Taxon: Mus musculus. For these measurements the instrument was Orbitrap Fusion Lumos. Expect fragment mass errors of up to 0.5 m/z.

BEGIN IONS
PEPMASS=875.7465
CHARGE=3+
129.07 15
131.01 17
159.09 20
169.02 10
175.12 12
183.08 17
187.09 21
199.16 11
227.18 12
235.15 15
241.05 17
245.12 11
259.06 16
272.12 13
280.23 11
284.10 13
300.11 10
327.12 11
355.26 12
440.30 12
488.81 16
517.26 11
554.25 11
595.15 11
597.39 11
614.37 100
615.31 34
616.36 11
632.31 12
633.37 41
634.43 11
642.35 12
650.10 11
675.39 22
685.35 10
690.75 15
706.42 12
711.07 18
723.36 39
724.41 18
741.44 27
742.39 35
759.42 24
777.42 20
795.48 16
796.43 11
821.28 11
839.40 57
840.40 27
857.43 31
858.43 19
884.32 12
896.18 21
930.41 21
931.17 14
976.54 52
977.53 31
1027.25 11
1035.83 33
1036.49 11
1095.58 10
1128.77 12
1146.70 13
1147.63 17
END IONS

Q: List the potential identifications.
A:
1. SALGEPIS(ph)PTGDHHGLPHQPPASSR - 0.95
2. SALGEPISPT(ph)GDHHGLPHQPPASSR - 0.05
Localization is not certain.

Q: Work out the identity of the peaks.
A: 175.12 y1+; 517.26 y5+; 614.37 y6+; 742.39 y7+; 976.54 y9+; 488.81 y9++; 1146.70 y11+; 642.35 y12++; 711.07 y13++; 896.18 y17++; 723.36 y20+++; 159.09 b2+; 272.12 b3+; 245.12 y2-NH3+; 633.37 y12-H2O++; 554.25 b12-H3PO4++; 131.01 a2+; 440.30 b5-H2O+ or y8++; 1035.83 y19++ or y20-H3PO4++; 615.31 y6+ 13C; 977.53 y9+ 13C

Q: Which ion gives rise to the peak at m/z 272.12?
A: The peak at m/z 272.12 is b3+: the first 3 residues (SAL), charge 1+.